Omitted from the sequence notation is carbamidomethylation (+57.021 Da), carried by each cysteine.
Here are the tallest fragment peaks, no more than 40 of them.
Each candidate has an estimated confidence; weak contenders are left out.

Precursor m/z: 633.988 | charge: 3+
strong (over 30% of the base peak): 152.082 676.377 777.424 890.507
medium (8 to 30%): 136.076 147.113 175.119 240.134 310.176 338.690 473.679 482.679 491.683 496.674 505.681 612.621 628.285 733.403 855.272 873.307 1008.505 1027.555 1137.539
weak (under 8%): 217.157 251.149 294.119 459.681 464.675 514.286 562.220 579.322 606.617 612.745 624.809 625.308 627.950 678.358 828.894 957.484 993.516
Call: RLTFCHQGSAGVLDNPK (prob. 0.60)
Neutral mass: 1898.942 Da
Fragment ions:
mz,ion
147.113,y1
251.149,b4-NH3²⁺
828.894,b15²⁺
957.484,y10

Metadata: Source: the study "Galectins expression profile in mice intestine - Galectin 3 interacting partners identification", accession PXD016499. This one is from Mus musculus. Sample conditions: strain: C57BL/6; material: jejunum enterocytes. Proteolysis was carried out with trypsin. Spectra were acquired by HCD fragmentation.